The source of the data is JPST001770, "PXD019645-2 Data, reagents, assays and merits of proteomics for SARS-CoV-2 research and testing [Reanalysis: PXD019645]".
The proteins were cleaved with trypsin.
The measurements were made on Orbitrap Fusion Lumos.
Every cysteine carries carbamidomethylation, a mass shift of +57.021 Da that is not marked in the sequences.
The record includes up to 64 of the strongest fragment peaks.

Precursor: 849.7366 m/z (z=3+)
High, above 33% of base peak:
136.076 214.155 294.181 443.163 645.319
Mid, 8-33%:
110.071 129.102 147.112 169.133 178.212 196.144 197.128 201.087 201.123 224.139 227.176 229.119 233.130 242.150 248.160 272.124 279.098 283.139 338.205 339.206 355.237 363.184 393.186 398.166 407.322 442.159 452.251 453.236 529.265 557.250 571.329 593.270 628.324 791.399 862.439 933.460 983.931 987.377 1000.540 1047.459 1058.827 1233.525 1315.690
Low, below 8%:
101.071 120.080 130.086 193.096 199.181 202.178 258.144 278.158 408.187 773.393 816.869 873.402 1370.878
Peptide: QLIDLGYLSSSHWNCGAPGQDTK (probable)
Modifications: only the fixed ones; Molecular formula: C110H167N31O37S; Calculated monoisotopic mass: 2546.1860 Da; Bonds covered: 9 of 22; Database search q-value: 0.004; Neutral mass: 2546.188 Da; Residues the ladder does not order: Q1-L2, D4-H12, N14-C15, G16-A17, P18-Q20
Annotated peaks: 101.07 (a1), 110.07 (imm H), 129.10 (y1-H2O), 130.09 (y1-NH3), 136.08 (imm Y), 147.11 (y1), 199.18 (int(LI-CO)), 201.12 (int(LS)), 214.16 (a2), 224.14 (b2-H2O), 227.18 (int(LI)), 229.12 (int(ID)), 242.15 (b2), 248.16 (y2), 283.14 (int(PGQ)), 338.21 (b3-NH3), 355.24 (b3), 363.18 (y3), 398.17 (int(PGQD)), 452.25 (b4-H2O), 453.24 (b4-NH3), 645.32 (y6), 773.39 (y8), 1047.46 (y10), 1233.53 (y11)